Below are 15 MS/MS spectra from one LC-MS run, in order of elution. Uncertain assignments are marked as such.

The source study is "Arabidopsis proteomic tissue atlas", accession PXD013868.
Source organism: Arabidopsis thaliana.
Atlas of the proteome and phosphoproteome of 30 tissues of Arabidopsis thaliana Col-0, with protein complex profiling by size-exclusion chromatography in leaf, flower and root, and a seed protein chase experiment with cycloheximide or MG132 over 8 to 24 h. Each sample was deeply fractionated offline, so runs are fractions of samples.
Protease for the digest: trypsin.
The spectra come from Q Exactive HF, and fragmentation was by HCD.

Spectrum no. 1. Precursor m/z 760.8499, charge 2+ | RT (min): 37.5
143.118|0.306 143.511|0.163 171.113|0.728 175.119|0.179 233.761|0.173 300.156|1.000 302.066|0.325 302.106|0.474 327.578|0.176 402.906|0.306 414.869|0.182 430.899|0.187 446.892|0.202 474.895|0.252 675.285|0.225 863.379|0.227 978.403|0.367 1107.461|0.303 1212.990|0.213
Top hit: GLEIEDSDDQKDR picked at isotope +1
How sure: firm, 99%
Calculated monoisotopic mass: 1518.6798 Da; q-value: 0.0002; Order not shown by the fragments: G1-L2, S7-D12
Annotation: b3 (300.156), b2 (171.113), y8 (978.403), a2 (143.118), y9 (1107.461), y7 (863.379), y11++ (675.285), y1 (175.119)

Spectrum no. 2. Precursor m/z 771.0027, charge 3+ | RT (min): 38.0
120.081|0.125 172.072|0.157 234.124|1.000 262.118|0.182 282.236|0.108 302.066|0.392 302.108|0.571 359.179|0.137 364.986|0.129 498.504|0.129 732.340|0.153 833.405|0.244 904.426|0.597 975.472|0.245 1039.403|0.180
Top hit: NFSDEKNEENEAATENN[Deamidated]QVK
How sure: tentative, 40%
Also possible: NFSDEKNEENEAATEN[Deamidated]NQVK (tentative, 40%); NFSDEKNEENEAATENNQ[Deamidated]VK (speculative, 10%); other (speculative, 10%)
These differ only in where the modification sits.
Annotation (best match): a2 (234.124), y8 (904.426), y9 (975.472), y7 (833.405), b2 (262.118), y6 (732.340), immonium F (120.081)

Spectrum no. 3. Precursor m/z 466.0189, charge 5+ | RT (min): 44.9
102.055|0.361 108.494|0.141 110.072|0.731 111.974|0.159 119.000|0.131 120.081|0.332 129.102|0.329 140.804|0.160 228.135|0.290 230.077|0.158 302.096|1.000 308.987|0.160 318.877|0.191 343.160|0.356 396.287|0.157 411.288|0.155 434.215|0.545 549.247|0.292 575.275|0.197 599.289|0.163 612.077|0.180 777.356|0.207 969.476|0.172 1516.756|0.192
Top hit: LNDEEGSDTAHHKIDIDQMR picked at isotope +2
How sure: good, 90%
Calculated monoisotopic mass: 2323.0499 Da; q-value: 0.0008; Order not shown by the fragments: L1-N2, G6-I14, D15-I16, Q18-R20
Annotation: immonium H (110.072), y3 (434.215), immonium E (102.055), b3 (343.160), y4 (549.247), b2 (228.135), y6 (777.356), y15+++ (575.275)

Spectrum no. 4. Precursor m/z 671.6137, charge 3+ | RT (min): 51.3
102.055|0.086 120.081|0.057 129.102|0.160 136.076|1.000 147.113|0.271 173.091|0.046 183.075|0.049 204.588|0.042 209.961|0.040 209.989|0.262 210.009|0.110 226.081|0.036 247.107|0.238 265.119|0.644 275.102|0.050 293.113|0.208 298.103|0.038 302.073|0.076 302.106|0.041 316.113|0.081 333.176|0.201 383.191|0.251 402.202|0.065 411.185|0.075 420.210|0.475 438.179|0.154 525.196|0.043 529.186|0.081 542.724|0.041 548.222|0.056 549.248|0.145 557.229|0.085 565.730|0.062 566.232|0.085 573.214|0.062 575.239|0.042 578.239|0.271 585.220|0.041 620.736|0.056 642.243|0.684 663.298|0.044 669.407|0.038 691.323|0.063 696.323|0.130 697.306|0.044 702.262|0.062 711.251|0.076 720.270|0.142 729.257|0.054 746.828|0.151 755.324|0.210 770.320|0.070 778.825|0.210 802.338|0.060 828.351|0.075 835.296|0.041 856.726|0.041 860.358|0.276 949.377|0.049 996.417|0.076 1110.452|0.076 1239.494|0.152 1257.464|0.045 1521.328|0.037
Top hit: EYYSARDENEIGM[Oxidation]C[Carbamidomethyl]MK picked at isotope +1
How sure: fair, 80%
Also possible: EYYSARDENEIGMC[Carbamidomethyl]M[Oxidation]K picked at isotope +1 (speculative, 10%)
These differ only in where the modification sits.
Annotation (best match): immonium Y (136.076), y5 (642.243), a2 (265.119), y14++ (860.358), y1 (147.113), y5-CH4SO (578.239), y6 (755.324), y13++ (778.825), b2 (293.113), y1-H2O (129.102), y3 (438.179), b10-H2O (1239.494), y13-CH4SO++ (746.828), a1 (102.055), b9-H2O (1110.452), b8-H2O (996.417), y13-NH3++ (770.320), y6-CH4SO (691.323), b10-NH3++ (620.736), b2-H2O (275.102), b4-H2O (525.196), y4 (585.220)

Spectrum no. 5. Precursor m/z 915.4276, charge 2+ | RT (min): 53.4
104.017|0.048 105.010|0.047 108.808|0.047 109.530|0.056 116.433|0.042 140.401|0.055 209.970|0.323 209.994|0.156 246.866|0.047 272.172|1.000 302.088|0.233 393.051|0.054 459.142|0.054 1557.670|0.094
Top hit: NLGDHAESVQVEYDPR picked at isotope +1
How sure: tentative, 60%
Also possible: other (tentative, 40%)
Annotation: y2 (272.172), b14 (1557.670)

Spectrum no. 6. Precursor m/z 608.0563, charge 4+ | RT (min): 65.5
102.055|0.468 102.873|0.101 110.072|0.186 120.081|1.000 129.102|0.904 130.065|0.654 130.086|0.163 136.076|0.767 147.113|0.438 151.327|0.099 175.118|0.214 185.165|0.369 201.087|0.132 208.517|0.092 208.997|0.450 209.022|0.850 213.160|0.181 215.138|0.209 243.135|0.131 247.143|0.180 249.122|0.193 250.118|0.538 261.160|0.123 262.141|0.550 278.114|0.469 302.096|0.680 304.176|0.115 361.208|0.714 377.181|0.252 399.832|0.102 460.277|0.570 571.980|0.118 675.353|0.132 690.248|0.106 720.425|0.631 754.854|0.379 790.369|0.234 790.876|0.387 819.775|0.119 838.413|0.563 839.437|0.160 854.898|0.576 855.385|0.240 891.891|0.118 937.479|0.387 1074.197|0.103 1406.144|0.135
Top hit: KIGEASEENIHEGNAELFVVDK picked at isotope +1
How sure: good, 90%
Calculated monoisotopic mass: 2427.1918 Da; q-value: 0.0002; Order not shown by the fragments: K1-N14
Annotation: immonium F (120.081), y1-H2O (129.102), y3 (361.208), y6 (720.425), b16++ (854.898), y4 (460.277), y2 (262.141), immonium E (102.055), y1 (147.113), b15++ isotope (790.876), b14++ (754.854), b15++ (790.369), immonium H (110.072), y1-NH3 (130.086), y5++ (304.176)

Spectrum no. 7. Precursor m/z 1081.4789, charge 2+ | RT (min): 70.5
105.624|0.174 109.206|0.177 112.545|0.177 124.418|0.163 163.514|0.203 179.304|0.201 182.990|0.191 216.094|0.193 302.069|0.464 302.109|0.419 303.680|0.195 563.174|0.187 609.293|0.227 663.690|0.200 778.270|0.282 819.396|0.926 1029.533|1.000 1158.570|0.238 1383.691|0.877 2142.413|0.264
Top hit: TNM[Oxidation]AGDGDPQEPLPEGFVDR picked at isotope +1
How sure: good, 90%
Calculated monoisotopic mass: 2159.9430 Da; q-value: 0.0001; Order not shown by the fragments: T1-N2, M3-D8, P9-Q10, P12-L13, P14-R20
Annotation: y9 (1029.533), y7 (819.396), y12 (1383.691), b8 (778.270), y10 (1158.570), b2 (216.094)

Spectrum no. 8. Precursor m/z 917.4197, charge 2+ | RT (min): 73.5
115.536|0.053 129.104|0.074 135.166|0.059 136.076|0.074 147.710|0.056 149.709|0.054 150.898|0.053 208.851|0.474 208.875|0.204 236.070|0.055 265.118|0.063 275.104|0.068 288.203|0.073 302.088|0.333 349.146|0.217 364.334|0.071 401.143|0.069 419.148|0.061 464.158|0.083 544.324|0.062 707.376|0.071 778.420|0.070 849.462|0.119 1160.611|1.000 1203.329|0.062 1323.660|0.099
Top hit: EYGC[Carbamidomethyl]YPDVAAYNAAIR picked at isotope +1
How sure: good, 90%
Calculated monoisotopic mass: 1831.8199 Da; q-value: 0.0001; Order not shown by the fragments: E1-C4, P6-V8, N12-A14, I15-R16
Annotation: y11 (1160.611), y8 (849.462), y12 (1323.660), immonium Y (136.076), y2 (288.203), y6 (707.376), y7 (778.420), b2-H2O (275.104), a2 (265.118), y5 (544.324)

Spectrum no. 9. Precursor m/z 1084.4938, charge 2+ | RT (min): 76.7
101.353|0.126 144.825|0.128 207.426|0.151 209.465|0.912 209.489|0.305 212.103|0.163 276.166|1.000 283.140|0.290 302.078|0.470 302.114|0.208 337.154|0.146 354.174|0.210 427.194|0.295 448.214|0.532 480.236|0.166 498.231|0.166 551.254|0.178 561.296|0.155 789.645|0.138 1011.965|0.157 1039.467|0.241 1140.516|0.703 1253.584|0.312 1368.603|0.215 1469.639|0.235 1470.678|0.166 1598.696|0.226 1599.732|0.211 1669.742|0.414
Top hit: GSPNAAAETDLTTDDFIGDTR picked at isotope +1
How sure: firm, 99%
Calculated monoisotopic mass: 2165.9713 Da; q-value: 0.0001; Order not shown by the fragments: G1-S2, P3-A5, E8-T9, T13-F16, G18-D19, T20-R21
Annotation: y2 (276.166), y10 (1140.516), y4 (448.214), y15 (1669.742), y11 (1253.584), b5 (427.194), internal PNA (283.140), y9 (1039.467), y14 (1598.696), y12 (1368.603), internal PNAA (354.174), b7-H2O (551.254), b6 (498.231), internal PN (212.103), y19++ (1011.965), y5 (561.296)

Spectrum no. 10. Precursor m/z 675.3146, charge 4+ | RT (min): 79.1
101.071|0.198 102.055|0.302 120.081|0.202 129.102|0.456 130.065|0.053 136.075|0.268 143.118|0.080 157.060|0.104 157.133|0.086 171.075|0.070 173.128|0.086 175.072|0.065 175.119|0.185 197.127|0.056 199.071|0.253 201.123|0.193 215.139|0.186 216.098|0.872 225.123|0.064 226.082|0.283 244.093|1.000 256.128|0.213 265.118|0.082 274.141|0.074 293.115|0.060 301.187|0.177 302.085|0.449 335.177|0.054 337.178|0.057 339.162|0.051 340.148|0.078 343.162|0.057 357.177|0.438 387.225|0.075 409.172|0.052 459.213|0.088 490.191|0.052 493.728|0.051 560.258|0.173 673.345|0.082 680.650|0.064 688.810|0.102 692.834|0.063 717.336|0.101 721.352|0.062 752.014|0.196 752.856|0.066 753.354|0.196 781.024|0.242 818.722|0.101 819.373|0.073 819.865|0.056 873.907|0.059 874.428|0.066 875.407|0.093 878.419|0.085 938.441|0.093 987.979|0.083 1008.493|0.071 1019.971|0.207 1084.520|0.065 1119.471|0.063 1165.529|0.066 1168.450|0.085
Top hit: NELSSQYEEIKASVDESDLTHM[Oxidation]R picked at isotope +1
How sure: firm, 98%
Calculated monoisotopic mass: 2696.2236 Da; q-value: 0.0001; Order not shown by the fragments: N1-E2, S5-Q6, E8-I10, A12-V14, D15-E16, S17-D18, H21-M22
Annotation: b2 (244.093), a2 (216.098), b3 (357.177), immonium E (102.055), b2-H2O (226.082), immonium Y (136.075), y20+++ (781.024), y17++ (1019.971), immonium Q (101.071), y19+++ (752.014), y13++ isotope (753.354), internal LS (201.123), internal LT (215.139), y1 (175.119), y4 (560.258), internal SS-H2O (157.060), y12++ (688.810), y21+++ (818.722), y7 (875.407), y16++ (938.441), y3 (459.213), internal LS-CO (173.128), y17-CH4SO++ (987.979), internal YE-CO (265.118), y5 (673.345), b3-NH3 (340.148), y13++ (752.856), internal SS (175.072), y5+++ (225.123), y9 (1119.471), internal YE (293.115), y5++ (337.178), internal LT-H2O (197.127), b3-H2O (339.162)

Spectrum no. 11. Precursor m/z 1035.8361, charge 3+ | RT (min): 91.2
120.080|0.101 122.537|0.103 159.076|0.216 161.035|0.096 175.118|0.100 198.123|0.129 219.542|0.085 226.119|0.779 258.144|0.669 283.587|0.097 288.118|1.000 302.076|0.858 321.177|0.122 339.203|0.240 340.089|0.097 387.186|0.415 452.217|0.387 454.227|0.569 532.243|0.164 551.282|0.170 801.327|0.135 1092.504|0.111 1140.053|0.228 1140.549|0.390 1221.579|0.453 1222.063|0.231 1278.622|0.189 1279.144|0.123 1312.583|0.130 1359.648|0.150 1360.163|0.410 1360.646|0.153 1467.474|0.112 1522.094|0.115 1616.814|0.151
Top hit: SAEVYLYGGQVSSWKNENGEELLVMSSK picked at isotope +1
How sure: fair, 80%
Also possible: SAEVYLYGGQVSSWKNEN[Deamidated]GEELLVMSSK (speculative, 10%); other (speculative, 10%)
A deamidated peptide is hard to tell from a heavier isotope of the unmodified one.
Annotation (best match): b3 (288.118), y22++ (1221.579), b4 (387.186), y21++ isotope (1140.549), y4 (452.217), y21++ (1140.053), b2 (159.076), y5 (551.282), b5-H2O (532.243), y24++ (1359.648), y3 (321.177)

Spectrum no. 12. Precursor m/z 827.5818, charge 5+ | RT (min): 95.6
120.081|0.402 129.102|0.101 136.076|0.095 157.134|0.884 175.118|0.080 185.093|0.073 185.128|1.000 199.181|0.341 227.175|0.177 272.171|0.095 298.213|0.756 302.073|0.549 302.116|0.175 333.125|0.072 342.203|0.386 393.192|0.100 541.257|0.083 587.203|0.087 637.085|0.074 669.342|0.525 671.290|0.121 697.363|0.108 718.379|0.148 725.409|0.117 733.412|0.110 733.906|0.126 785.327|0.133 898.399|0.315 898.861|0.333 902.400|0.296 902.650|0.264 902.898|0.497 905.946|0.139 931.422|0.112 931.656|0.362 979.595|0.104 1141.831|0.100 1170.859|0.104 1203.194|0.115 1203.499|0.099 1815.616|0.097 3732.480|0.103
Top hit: AILLDPSC[Carbamidomethyl]SGSGTITDRLDHLLPSHSEDNNMNYDSMR picked at isotope +2
How sure: tentative, 60%
Also possible: other (tentative, 40%)
Annotation: b2 (185.128), a2 (157.134), b3 (298.213), internal LLD (342.203), y15++ (898.861), y6 (785.327), y5 (671.290), y3 (393.192), immonium Y (136.076), y1 (175.118)

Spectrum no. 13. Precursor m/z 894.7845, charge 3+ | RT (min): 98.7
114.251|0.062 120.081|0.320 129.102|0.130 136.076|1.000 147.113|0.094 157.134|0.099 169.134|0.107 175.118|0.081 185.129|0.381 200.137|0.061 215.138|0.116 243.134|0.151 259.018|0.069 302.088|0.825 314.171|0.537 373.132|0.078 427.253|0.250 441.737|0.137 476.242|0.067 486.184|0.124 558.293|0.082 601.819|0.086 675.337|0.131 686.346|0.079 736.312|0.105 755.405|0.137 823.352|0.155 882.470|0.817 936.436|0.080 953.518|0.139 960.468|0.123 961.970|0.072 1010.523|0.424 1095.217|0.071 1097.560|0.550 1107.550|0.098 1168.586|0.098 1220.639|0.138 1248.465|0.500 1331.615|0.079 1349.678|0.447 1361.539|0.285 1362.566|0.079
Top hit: FGTLSSHYTLLEYASGAPVQFTYK picked at isotope +2
How sure: good, 90%
Calculated monoisotopic mass: 2679.3221 Da; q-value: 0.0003; Order not shown by the fragments: F1-L10, P18-V19, F21-Y23
Annotation: immonium Y (136.076), y7 (882.470), y10 (1097.560), b12 (1349.678), y9 (1010.523), immonium F (120.081), internal LE (243.134), y8 (953.518), b11 (1220.639), y7++ (441.737), b12++ (675.337), y1-H2O (129.102), internal TL (215.138), b10 (1107.550), y11 (1168.586), y1 (147.113), b11-H2O++ (601.819), y4 (558.293), y5 (686.346)

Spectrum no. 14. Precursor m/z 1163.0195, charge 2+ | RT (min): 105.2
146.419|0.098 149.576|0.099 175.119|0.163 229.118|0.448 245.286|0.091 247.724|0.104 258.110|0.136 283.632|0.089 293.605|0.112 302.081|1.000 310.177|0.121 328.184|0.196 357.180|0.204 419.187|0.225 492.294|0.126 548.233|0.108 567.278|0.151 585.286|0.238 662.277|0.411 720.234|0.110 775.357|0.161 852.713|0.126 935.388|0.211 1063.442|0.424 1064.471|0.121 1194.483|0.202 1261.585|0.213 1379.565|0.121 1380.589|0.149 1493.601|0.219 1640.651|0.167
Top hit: EVVEQVFNNAMQC[Carbamidomethyl]LNEEDR picked at isotope +1
How sure: firm, 99%
Calculated monoisotopic mass: 2323.0209 Da; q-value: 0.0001; Order not shown by the fragments: E1-V2, E4-Q5, V6-F7, N9-A10, E17-D18
Annotation: b2 (229.118), y8 (1063.442), y5 (662.277), b5 (585.286), y3 (419.187), y12 (1493.601), b11 (1261.585), y7 (935.388), y9 (1194.483), b3 (328.184), y1 (175.119), y6 (775.357), b5-H2O (567.278), internal EQ (258.110), y11 (1379.565), b3-H2O (310.177), y4 (548.233)

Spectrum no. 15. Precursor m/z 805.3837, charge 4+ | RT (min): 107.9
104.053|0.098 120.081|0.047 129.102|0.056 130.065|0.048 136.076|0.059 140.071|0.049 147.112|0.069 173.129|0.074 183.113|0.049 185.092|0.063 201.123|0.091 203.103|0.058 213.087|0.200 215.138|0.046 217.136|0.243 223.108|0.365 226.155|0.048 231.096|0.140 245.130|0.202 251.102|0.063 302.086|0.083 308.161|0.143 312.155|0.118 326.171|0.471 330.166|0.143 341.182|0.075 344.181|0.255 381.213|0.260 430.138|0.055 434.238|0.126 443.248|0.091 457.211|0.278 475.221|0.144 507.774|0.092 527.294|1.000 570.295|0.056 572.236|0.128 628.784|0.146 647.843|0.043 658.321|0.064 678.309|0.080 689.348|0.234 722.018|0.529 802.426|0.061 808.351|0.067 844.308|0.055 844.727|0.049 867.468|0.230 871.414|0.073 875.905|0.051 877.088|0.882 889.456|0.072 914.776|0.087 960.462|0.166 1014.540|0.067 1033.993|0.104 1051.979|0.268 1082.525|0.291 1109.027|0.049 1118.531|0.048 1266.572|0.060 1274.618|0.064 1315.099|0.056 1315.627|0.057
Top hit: ETIMLPGC[Carbamidomethyl]DYN[Deamidated]HWLIVMEFPKDPAPSR picked at isotope +1
How sure: fair, 75%
Also possible: ETIMLPGC[Carbamidomethyl]DYNHWLIVMEFPKDPAPSR picked at isotope +2 (speculative, 15%)
A deamidated peptide is hard to tell from a heavier isotope of the unmodified one.
Annotation (best match): y5 (527.294), b3-H2O (326.171), b4-H2O (457.211), b3 (344.181), y8 (867.468), b2-H2O (213.087), b4 (475.221), b2 (231.096), y8++ (434.238), immonium M (104.053), y9++ (507.774), internal PKD (341.182), y9 (1014.540), y11 (1274.618), immonium Y (136.076), a2 (203.103), y22++ (1315.627), b5-H2O (570.295), internal PGC[Carbamidomethyl]D (430.138), immonium F (120.081)